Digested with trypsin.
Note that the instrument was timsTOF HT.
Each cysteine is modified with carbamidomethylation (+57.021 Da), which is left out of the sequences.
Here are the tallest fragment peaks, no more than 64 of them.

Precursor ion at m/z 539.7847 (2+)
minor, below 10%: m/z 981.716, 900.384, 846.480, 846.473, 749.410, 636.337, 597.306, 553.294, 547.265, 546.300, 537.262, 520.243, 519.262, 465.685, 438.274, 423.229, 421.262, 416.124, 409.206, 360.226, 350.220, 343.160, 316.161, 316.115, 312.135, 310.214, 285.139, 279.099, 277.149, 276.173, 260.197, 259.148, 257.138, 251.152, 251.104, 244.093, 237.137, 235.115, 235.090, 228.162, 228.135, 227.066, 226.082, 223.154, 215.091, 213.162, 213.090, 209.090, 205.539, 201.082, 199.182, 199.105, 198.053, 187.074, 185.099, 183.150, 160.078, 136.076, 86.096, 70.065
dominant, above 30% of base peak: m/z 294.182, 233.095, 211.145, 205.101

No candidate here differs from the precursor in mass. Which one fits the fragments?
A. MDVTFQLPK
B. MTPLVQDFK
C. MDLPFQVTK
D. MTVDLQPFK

B = MTPLVQDFK.

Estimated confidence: near certain
Fragment assignments:
70.065,immonium P
86.096,immonium L/I
183.150,int. PL-28
205.101,a2
211.145,int. PL
228.135,int. VQ
233.095,b2
244.093,int. QD
294.182,y2
310.214,int. PLV
312.135,b3-18
343.160,int. VQD
409.206,y3
519.262,y4-18
520.243,y4-17
537.262,y4
553.294,int. PLVQD
636.337,y5
749.410,y6
846.473,y7